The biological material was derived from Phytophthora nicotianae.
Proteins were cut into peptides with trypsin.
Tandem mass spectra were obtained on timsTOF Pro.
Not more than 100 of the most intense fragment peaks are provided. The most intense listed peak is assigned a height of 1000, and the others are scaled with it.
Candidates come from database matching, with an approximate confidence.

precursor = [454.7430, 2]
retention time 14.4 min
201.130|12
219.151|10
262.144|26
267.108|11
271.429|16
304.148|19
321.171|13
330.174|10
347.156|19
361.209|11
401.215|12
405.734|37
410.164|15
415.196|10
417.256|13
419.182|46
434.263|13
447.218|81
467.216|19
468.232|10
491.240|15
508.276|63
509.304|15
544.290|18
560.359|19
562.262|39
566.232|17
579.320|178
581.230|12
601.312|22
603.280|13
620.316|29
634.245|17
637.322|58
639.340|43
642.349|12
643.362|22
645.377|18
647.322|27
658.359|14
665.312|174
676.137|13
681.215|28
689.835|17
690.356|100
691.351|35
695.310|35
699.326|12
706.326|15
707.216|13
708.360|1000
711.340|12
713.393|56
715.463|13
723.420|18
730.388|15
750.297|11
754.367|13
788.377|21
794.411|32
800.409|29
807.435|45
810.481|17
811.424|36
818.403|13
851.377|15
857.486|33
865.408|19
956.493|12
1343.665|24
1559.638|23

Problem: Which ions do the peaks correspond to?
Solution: y(2) at 262.144, b(3) at 330.174, y(3) at 361.209, y(4) at 508.276, y(5) at 579.320, y(6)-H2O at 690.356, y(6) at 708.360, y(7) at 807.435

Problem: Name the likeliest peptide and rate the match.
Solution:
#1 TVEAFVDK: 0.99